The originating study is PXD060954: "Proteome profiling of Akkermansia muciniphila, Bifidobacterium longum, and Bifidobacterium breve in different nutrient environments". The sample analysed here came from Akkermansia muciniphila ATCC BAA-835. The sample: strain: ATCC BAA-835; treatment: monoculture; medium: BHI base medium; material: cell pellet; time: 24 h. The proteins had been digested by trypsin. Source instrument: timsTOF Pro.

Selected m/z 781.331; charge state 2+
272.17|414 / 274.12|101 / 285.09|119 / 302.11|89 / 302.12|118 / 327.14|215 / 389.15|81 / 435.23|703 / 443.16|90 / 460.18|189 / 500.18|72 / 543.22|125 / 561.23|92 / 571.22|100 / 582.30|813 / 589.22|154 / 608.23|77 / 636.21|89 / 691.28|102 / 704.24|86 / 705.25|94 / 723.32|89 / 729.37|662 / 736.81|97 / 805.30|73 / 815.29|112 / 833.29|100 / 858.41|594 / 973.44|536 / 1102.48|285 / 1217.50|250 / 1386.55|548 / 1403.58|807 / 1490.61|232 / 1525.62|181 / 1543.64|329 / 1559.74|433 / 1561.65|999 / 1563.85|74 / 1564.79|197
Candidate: ASWDEDEFFYPR
Chance of being right: 99%
PTMs: none
Molecular formula: C73H92N16O23
Monoisotopic mass: 1560.6521 Da
Share of listed intensity explained: 76%
Cleavages seen: 10 of 11
Protein match: tRNA (guanine-N(7)-)-methyltransferase (trmB, B2UMR3)
Location: 162-173
Protein's organism: Akkermansia muciniphila
Residues the ladder does not order: P11-R12
Fragment assignments: 272.17 (y2) | 274.12 (int(SW)) | 327.14 (b3-H2O) | 435.23 (y3) | 460.18 (b4) | 571.22 (b5-H2O) | 582.30 (y4) | 589.22 (b5) | 704.24 (b6) | 729.37 (y5) | 736.81 (y11-H2O++) | 805.30 (a7) | 833.29 (b7) | 858.41 (y6) | 973.44 (y7) | 1102.48 (y8) | 1217.50 (y9) | 1386.55 (y10-NH3) | 1403.58 (y10) | 1490.61 (y11) | 1561.65 (precursor)